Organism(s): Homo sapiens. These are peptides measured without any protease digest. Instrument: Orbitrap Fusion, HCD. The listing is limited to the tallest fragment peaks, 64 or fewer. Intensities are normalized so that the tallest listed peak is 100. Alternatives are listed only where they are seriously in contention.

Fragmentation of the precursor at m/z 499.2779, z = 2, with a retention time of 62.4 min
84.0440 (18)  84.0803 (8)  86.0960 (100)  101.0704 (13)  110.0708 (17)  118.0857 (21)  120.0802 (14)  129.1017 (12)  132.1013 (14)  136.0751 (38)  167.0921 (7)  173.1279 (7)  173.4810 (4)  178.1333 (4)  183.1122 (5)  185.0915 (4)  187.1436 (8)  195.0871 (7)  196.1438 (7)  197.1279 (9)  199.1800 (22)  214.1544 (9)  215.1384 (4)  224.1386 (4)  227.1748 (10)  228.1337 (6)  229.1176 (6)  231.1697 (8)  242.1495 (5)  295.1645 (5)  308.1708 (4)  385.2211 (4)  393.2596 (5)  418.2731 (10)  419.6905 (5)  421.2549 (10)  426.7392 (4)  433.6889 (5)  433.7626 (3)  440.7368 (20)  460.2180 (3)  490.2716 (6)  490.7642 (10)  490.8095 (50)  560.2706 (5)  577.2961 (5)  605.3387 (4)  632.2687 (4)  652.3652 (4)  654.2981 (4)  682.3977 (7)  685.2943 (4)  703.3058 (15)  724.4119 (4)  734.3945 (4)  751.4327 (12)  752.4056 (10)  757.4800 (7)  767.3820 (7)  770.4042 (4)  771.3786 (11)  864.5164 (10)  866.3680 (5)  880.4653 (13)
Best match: LLGHPSFQV [0.98]
Mods: none; Precursor mass error: +2.0 ppm; Explained intensity: 53%; Bonds covered: 5 of 8; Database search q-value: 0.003; From protein: Nucleolar complex protein 4 homolog (NOC4L, Q9BVI4); Location: 106-114; Protein's organism: Homo sapiens; Measured neutral mass: 996.541 Da; Order not shown by the fragments: G3-H4, P5-S6
What each peak is:
ion	m/z
y(1)	118.0857
y(5)	577.2961
y(7)	771.3786
b(2)	227.1748
b(4)	421.2549
b(6)	605.3387
b(7)	752.4056
b(8)	880.4653
b(8)^2	440.7368
y(2)-H2O	228.1337
y(2)-NH3	229.1176
y(5)-NH3	560.2706
b(7)-H2O	734.3945
a(2)	199.1800
a(4)	393.2596
a(7)	724.4119
parent-H2O^2	490.2716
parent-NH3^2	490.7642
int(GH-CO)	167.0921
int(PS)	185.0915
int(GH)	195.0871
int(LGH)	308.1708
int(PSFQ)	460.2180
imm Q-NH3	84.0440
imm L/I	86.0960
imm Q	101.0704
imm H	110.0708
imm F	120.0802